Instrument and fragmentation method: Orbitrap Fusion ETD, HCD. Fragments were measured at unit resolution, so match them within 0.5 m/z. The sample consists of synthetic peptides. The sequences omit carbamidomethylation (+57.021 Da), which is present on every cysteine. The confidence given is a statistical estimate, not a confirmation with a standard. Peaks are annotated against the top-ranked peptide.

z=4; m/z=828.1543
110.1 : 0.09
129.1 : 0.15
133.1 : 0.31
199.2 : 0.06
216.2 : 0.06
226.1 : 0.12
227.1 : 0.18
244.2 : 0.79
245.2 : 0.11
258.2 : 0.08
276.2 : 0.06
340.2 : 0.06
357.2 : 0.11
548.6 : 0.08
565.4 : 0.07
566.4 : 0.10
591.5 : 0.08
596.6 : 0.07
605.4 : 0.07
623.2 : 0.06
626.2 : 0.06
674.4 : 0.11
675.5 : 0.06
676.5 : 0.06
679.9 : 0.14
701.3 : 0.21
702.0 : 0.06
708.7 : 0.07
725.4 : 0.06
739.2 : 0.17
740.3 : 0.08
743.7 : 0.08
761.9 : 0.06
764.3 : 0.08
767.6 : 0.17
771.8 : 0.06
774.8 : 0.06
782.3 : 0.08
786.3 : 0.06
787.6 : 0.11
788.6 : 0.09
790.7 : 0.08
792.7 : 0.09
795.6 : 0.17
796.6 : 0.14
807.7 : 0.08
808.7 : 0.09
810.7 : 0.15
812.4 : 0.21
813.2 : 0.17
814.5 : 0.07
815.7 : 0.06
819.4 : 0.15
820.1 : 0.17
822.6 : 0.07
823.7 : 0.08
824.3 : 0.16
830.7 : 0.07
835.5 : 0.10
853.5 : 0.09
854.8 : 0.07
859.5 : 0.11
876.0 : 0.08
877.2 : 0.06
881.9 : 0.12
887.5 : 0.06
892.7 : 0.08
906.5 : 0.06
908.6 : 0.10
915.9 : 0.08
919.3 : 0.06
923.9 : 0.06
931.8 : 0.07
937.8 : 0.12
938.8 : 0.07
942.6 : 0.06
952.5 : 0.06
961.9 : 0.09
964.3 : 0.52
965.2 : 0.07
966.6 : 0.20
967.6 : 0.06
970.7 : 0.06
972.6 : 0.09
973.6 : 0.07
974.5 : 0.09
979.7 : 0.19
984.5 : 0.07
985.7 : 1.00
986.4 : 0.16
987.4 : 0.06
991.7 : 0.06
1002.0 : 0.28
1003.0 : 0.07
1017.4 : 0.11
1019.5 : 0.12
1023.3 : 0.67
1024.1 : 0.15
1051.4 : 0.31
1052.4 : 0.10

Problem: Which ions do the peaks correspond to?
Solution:
  276.2 y2 +EK
  674.4 y6
  787.6 y7 +I
  972.6 y9 +GK
  881.9 y15(2+)
  1051.4 y18(2+) +PEL
  701.3 y18(3+)
  1023.3 y27(3+)
  244.2 b2 +DQ
  357.2 b3 +L
  129.1 y1-18
  258.2 y2-18
  226.1 b2-18
  227.1 b2-17
  340.2 b3-17
  216.2 a2
  823.7 precursor-18(4+)
  110.1 immonium H
  675.5 y6 iso1
  973.6 y9 iso1

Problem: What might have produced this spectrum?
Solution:
1. DQLGSSFHSHLPELHM[Oxidation]FQTEGKIGNQVEK, probability 98%

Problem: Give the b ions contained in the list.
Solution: b2 and b3.